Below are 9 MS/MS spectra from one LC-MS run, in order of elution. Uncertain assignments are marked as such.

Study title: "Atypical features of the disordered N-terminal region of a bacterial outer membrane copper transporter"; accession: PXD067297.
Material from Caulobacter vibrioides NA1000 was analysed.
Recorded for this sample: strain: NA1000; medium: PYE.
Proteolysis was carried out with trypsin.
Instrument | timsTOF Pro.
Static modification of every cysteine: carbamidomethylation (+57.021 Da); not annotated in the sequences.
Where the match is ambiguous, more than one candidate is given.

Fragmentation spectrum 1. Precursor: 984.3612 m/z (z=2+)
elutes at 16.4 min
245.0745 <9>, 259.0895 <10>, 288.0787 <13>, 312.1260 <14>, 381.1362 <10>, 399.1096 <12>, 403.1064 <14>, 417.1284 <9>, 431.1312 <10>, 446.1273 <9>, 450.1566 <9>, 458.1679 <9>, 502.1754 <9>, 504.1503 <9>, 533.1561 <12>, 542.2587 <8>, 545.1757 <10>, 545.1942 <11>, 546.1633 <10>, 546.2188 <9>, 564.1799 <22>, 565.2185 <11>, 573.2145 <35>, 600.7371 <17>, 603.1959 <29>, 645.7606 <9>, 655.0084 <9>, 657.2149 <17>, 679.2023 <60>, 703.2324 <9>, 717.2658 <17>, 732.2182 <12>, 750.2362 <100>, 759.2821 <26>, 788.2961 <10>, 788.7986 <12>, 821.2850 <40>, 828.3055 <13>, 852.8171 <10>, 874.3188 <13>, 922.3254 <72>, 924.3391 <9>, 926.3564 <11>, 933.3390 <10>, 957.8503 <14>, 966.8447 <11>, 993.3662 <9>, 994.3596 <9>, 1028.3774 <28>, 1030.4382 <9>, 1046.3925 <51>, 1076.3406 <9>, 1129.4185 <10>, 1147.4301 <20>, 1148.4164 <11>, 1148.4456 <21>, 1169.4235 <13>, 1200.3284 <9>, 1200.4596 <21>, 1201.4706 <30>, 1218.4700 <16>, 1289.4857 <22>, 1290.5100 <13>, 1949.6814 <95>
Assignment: AADGEEGEDTATAADDGDEE
Probability correct: 0.90
Monoisotopic mass: 1966.7036 Da
Cleavages seen: 9 of 19
Order not shown by the fragments: A1-E6, G7-E8, D16-E20
Fragment assignments:
m/z 750.2362: y7
m/z 922.3254: y9
m/z 679.2023: y6
m/z 1046.3925: b11
m/z 821.2850: y8
m/z 573.2145: b6
m/z 1201.4706: b13-H2O iso1
m/z 1028.3774: b11-H2O
m/z 759.2821: b8
m/z 564.1799: y5
m/z 1200.4596: b13-H2O
m/z 1147.4301: b12
m/z 1218.4700: b13
m/z 403.1064: internal DDGD
m/z 874.3188: b9
m/z 732.2182: y7-H2O
m/z 1129.4185: b12-H2O
m/z 546.1633: y5-H2O
m/z 259.0895: y2-H2O
m/z 417.1284: internal DGDE
m/z 245.0745: internal ED
m/z 993.3662: y10

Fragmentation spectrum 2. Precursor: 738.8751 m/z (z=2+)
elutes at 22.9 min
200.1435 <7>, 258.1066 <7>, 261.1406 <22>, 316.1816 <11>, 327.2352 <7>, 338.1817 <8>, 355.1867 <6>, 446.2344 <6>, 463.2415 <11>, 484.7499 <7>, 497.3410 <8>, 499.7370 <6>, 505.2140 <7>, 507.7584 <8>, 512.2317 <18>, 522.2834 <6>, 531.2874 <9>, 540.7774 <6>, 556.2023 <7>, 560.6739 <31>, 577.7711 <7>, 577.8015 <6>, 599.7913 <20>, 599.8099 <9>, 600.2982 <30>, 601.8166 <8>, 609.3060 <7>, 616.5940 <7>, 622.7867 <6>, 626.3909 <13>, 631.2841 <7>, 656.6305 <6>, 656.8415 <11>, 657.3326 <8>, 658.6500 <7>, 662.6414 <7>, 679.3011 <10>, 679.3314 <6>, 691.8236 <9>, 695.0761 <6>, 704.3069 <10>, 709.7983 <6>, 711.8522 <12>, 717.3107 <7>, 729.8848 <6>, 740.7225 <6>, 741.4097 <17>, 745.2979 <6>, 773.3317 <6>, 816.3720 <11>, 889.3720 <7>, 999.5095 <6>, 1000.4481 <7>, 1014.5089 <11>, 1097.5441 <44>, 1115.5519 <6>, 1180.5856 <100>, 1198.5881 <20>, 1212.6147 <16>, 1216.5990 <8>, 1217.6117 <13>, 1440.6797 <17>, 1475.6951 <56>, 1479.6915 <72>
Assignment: VVVKAEDGSETTLE
Probability correct: 0.99
Monoisotopic mass: 1475.7355 Da
Cleavages seen: 7 of 13
Order not shown by the fragments: V1-A5, S9-E10, L13-E14
Fragment assignments:
m/z 1097.5441: b11-H2O
m/z 600.2982: b12-NH3 2+
m/z 261.1406: y2
m/z 1198.5881: b12-H2O
m/z 741.4097: b7
m/z 626.3909: b6
m/z 463.2415: y4
m/z 1014.5089: b10
m/z 656.8415: b13-NH3 2+
m/z 679.3011: y6
m/z 599.8099: b12-H2O 2+
m/z 1216.5990: b12
m/z 507.7584: b10 2+
m/z 497.3410: b5
m/z 327.2352: internal VVK
m/z 631.2841: y12-NH3 2+
m/z 1115.5519: b11

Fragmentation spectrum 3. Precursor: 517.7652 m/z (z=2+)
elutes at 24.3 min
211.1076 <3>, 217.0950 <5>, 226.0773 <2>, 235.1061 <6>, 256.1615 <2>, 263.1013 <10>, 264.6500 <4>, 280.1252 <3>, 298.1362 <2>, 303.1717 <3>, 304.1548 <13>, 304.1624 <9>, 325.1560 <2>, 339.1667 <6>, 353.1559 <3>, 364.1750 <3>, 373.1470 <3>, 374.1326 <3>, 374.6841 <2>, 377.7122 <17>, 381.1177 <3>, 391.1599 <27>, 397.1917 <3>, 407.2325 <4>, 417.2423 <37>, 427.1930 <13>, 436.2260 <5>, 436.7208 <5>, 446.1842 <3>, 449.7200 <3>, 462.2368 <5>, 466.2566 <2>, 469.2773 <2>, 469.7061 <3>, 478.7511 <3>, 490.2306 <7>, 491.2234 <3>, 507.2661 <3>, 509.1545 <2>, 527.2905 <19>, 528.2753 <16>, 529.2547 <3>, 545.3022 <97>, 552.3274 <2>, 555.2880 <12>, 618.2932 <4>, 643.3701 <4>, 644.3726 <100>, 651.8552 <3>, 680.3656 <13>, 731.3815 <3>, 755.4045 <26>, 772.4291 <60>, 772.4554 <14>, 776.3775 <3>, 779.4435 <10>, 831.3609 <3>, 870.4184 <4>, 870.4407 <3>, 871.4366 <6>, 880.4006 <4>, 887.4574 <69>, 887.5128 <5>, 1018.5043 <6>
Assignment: FDQVQLQ[Deamidated]R
Probability correct: 0.99
Monoisotopic mass: 1033.5193 Da
Cleavages seen: 6 of 7
Order not shown by the fragments: Q7-R8
Fragment assignments:
m/z 644.3726: y5
m/z 545.3022: y4
m/z 887.4574: y7
m/z 772.4291: y6
m/z 417.2423: y3
m/z 391.1599: b3
m/z 755.4045: y6-NH3
m/z 527.2905: y4-H2O
m/z 528.2753: y4-NH3
m/z 263.1013: b2
m/z 304.1624: y2
m/z 490.2306: b4
m/z 235.1061: a2
m/z 462.2368: a4
m/z 618.2932: b5
m/z 374.1326: b3-NH3
m/z 870.4407: y7-NH3
m/z 731.3815: b6
m/z 373.1470: b3-H2O
m/z 469.2773: internal QVQL

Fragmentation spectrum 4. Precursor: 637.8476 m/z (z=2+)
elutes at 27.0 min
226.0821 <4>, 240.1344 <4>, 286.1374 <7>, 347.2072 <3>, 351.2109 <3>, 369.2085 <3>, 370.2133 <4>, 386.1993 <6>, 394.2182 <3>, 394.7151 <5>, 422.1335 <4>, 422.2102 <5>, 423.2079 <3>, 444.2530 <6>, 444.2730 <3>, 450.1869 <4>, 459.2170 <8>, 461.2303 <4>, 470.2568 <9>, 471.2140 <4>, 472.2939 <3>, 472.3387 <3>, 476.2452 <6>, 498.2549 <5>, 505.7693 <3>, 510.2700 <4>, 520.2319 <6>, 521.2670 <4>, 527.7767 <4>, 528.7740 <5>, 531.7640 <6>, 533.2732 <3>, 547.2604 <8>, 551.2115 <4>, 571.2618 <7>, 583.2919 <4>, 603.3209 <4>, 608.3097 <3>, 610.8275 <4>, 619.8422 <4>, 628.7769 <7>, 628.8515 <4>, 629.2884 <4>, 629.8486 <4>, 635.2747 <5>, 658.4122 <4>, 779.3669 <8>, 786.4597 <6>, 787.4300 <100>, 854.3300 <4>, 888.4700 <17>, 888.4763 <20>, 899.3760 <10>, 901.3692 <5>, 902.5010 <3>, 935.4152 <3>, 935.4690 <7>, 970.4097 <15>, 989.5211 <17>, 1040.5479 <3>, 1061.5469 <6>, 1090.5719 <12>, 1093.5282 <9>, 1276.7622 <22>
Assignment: AITTTPTISDVR
Probability correct: 0.90
Monoisotopic mass: 1273.6878 Da
Cleavages seen: 5 of 11
Order not shown by the fragments: A1-I2, P6-I8, S9-R12
Fragment assignments:
m/z 787.4300: y7
m/z 888.4763: y8
m/z 989.5211: y9
m/z 1090.5719: y10
m/z 470.2568: b5-H2O
m/z 459.2170: y4-NH3
m/z 476.2452: y4
m/z 369.2085: b4-H2O
m/z 394.2182: y7 2+

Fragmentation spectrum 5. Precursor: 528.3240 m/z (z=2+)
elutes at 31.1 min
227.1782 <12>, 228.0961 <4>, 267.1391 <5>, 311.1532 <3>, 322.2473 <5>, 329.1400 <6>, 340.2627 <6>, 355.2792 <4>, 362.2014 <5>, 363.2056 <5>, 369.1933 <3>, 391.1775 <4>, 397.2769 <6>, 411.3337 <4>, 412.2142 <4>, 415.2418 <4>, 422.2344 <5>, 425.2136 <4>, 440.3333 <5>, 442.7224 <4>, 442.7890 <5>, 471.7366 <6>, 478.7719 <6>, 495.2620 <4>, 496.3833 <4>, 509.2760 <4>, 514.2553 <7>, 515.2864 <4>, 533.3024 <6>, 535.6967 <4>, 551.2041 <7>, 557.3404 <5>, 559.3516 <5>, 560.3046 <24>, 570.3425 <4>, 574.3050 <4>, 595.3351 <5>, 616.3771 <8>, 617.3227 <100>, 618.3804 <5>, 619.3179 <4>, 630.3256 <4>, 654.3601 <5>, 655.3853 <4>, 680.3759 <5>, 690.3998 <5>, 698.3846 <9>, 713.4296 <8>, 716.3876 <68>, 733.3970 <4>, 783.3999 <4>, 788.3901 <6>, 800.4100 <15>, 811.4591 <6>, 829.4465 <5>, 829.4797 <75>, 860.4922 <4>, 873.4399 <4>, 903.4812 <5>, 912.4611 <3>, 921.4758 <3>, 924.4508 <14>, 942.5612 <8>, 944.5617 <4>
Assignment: ILLVGPTGTGK
Probability correct: 0.99
Monoisotopic mass: 1054.6386 Da
Cleavages seen: 6 of 10
Order not shown by the fragments: P6-T7, G8-K11
Fragment assignments:
m/z 617.3227: y7
m/z 829.4797: y9
m/z 716.3876: y8
m/z 560.3046: y6
m/z 227.1782: b2
m/z 698.3846: y8-H2O
m/z 942.5612: y10
m/z 811.4591: y9-H2O
m/z 340.2627: b3
m/z 322.2473: b3-H2O
m/z 362.2014: y4
m/z 415.2418: y9 2+

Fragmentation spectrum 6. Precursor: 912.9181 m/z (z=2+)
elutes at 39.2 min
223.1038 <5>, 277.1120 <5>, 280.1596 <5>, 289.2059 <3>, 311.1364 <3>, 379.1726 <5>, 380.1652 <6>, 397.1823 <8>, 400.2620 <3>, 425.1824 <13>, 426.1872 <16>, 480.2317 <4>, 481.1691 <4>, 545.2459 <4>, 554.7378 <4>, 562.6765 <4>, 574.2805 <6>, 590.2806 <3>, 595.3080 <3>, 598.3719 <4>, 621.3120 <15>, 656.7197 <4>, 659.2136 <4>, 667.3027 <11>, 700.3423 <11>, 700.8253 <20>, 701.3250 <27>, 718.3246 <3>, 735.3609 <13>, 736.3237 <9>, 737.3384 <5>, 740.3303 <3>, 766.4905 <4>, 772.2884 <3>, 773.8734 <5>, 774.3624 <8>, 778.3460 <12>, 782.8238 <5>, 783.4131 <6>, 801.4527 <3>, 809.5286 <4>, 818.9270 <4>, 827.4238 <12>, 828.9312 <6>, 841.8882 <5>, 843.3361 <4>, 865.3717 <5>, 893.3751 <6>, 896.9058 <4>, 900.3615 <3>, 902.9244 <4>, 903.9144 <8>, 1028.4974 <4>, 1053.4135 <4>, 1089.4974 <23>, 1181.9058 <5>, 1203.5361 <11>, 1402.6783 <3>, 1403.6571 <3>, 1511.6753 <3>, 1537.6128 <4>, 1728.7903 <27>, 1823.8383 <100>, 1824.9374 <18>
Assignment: GGYFPVNPVDSCQDLR as its M+1 isotope
Probability correct: 0.35
Other candidates: GGYFPVN[Deamidated]PVDSCQDLR - 0.15
Fragment assignments, assuming the first:
m/z 1823.8383: precursor
m/z 1089.4974: y9
m/z 621.3120: b6
m/z 425.1824: b4
m/z 778.3460: y6
m/z 700.3423: y12 2+
m/z 1203.5361: y10
m/z 903.9144: precursor-NH3 2+
m/z 893.3751: y7
m/z 773.8734: y13 2+
m/z 545.2459: y9 2+
m/z 1028.4974: b10-H2O
m/z 718.3246: b7-NH3

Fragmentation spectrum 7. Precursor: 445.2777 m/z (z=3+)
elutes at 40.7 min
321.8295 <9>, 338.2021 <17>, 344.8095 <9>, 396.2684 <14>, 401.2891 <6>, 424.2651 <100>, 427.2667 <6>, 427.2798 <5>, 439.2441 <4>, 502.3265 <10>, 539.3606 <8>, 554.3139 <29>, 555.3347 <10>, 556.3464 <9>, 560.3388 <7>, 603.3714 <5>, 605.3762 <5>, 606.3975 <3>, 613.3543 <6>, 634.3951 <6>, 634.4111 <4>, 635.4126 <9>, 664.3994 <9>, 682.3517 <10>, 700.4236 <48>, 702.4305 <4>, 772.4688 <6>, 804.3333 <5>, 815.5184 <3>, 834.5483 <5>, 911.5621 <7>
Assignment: RGPIPLPTLIEK
Probability correct: 0.85
Monoisotopic mass: 1332.8129 Da
Cleavages seen: 4 of 11
Order not shown by the fragments: R1-I4, P5-L6, L9-K12
Fragment assignments:
m/z 424.2651: b4
m/z 700.4236: y6
m/z 502.3265: y4
m/z 635.4126: internal PLPTLI
m/z 603.3714: y5
m/z 634.4111: b6

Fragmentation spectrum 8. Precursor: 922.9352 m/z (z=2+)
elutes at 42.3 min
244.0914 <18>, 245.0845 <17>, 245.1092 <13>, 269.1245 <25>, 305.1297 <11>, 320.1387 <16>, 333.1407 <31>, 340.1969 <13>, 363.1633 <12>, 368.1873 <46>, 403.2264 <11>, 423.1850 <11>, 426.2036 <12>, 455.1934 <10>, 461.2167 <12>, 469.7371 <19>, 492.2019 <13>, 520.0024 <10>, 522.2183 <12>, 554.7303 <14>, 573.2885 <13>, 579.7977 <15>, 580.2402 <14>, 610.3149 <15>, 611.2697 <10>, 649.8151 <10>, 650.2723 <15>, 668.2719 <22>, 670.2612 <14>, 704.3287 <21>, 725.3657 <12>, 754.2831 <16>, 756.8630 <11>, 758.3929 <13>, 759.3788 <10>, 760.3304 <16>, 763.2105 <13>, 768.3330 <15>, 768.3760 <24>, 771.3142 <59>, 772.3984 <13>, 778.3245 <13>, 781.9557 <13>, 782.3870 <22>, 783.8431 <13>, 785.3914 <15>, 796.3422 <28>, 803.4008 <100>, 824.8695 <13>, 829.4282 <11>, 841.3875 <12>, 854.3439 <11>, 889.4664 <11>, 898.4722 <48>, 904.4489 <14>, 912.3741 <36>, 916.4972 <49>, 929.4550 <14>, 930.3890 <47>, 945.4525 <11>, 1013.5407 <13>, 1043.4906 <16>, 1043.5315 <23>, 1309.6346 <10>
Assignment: NATVGFNVIGTTSSYAQD
Probability correct: 0.90
Monoisotopic mass: 1843.8588 Da
Cleavages seen: 6 of 17
Order not shown by the fragments: N1-N7, G10-T11, S13-Y15, A16-D18
Fragment assignments:
m/z 803.4008: b8
m/z 771.3142: y7
m/z 916.4972: b9
m/z 898.4722: b9-H2O
m/z 368.1873: b4-H2O
m/z 912.3741: y9-NH3
m/z 333.1407: y3
m/z 269.1245: b3-H2O
m/z 704.3287: b7
m/z 244.0914: y2-H2O
m/z 754.2831: y7-NH3
m/z 785.3914: b8-H2O
m/z 670.2612: y6
m/z 363.1633: internal YAQ
m/z 426.2036: b5-NH3
m/z 854.3439: y8-H2O

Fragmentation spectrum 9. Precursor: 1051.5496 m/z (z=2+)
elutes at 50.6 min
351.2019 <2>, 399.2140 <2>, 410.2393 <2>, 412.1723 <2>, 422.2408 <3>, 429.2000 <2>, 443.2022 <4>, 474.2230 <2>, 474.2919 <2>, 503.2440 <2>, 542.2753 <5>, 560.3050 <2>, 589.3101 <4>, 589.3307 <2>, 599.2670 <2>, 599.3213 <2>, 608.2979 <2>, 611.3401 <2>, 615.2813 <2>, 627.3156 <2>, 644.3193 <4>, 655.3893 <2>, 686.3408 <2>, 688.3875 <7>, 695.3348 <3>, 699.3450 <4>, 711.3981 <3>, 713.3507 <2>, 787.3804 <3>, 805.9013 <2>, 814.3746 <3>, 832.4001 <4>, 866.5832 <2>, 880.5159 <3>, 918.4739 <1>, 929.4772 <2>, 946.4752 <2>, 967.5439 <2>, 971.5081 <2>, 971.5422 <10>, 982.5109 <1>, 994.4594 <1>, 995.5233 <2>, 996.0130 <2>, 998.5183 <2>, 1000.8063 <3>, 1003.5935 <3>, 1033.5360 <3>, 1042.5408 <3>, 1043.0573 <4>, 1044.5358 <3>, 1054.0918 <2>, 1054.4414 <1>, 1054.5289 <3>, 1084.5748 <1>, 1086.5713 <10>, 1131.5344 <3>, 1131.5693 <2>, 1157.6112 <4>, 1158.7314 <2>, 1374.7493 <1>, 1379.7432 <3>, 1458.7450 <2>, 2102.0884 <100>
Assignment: LGSLGDTSTLADPSVVDDLVK
Probability correct: 0.90
Monoisotopic mass: 2101.0790 Da
Cleavages seen: 8 of 20
Order not shown by the fragments: L1-T7, S8-T9, P13-V15, D18-K21
Fragment assignments:
m/z 2102.0884: precursor
m/z 1086.5713: y10
m/z 971.5422: y9
m/z 688.3875: y6
m/z 1157.6112: y11
m/z 589.3101: y5
m/z 644.3193: b7
m/z 832.4001: b9
m/z 1042.5408: precursor-H2O 2+
m/z 713.3507: b8-H2O
m/z 429.2000: internal VVDD
m/z 1458.7450: y14
m/z 410.2393: b5-H2O
m/z 474.2919: y4
m/z 998.5183: b11-H2O
m/z 1131.5693: b12